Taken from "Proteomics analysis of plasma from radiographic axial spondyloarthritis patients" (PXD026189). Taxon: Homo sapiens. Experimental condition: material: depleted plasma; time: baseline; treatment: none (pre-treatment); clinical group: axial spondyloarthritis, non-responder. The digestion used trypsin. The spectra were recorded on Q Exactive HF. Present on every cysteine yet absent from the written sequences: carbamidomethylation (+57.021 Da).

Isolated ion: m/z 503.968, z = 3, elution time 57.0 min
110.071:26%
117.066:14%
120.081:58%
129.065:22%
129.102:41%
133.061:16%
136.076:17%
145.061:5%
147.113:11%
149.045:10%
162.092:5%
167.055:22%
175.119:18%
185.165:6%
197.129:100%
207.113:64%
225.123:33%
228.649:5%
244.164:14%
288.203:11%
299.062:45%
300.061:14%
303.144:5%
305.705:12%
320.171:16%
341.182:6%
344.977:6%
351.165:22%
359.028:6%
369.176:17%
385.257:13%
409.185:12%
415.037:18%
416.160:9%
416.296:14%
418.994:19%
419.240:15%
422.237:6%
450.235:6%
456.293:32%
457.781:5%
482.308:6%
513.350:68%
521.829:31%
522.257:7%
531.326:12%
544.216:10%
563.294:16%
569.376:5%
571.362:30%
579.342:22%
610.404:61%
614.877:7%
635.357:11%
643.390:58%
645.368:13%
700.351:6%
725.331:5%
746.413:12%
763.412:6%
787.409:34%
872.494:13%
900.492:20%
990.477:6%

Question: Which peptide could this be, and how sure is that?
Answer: [-17.0265]-QIGSVYRLPPLRK (confident)

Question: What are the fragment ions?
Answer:
* 117.066 = internal GS-28
* 129.102 = y1-18
* 136.076 = Y immonium
* 145.061 = internal GS
* 147.113 = y1
* 197.129 = a2
* 207.113 = b2-18
* 225.123 = b2
* 305.705 = y5^2
* 320.171 = internal YR
* 341.182 = a4
* 351.165 = b4-18
* 369.176 = b4
* 416.296 = y3
* 419.240 = internal VYR
* 450.235 = b5-18
* 513.350 = y4
* 521.829 = y8^2
* 571.362 = y9^2
* 610.404 = y5
* 614.877 = y10^2
* 643.390 = y11^2
* 787.409 = b7
* 872.494 = a8
* 900.492 = b8

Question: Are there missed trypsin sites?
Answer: The enzyme failed to cut after R7 and R12, giving a count of 2.